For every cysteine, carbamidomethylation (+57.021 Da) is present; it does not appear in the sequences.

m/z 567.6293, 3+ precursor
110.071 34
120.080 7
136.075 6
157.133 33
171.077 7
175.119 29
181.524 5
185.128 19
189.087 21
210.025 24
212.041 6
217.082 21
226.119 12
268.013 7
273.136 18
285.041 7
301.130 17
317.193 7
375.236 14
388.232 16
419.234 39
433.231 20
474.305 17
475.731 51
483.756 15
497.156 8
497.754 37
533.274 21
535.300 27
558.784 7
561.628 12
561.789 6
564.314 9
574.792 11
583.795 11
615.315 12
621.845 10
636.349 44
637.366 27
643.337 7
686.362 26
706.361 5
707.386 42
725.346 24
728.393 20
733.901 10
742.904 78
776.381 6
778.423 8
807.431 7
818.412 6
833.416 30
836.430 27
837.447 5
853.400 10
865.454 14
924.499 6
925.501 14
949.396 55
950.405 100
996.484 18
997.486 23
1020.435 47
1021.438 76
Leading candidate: SELERLHEATFAAAR
How sure: almost certain, 99%
Not ruled out: nothing close
Precursor error: +1.1 ppm; Explained intensity: 42%; Stretches of unproven order: none
Peak identities: y13++ at 742.904 | y6+ at 636.349 | y7+ at 707.386 | b8++ at 497.754 | imm H at 110.071 | y1+ at 175.119 | y5+ at 535.300 | y8+ at 836.430 | y12++ at 686.362 | b2+ at 217.082 | a2+ at 189.087 | b9++ at 533.274 | b6+ at 728.393 | b7++ at 433.231 | y4+ at 388.232 | b7+ at 865.454 | b5+ at 615.315 | prec-H2O+++ at 561.628 | b10-H2O++ at 574.792 | b10++ at 583.795 | y13-H2O++ at 733.901 | y11++ at 621.845 | imm F at 120.080 | y14++ at 807.431 | y3+ at 317.193 | y8-H2O+ at 818.412

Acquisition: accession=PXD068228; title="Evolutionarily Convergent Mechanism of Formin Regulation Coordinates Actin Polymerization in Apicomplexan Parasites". Sample origin: Toxoplasma gondii ME49. The sample: strain: ME49; extract: in-gel tryptic digest. The protein sample was treated with trypsin for digestion. The experiment used Orbitrap Eclipse as its mass spectrometer.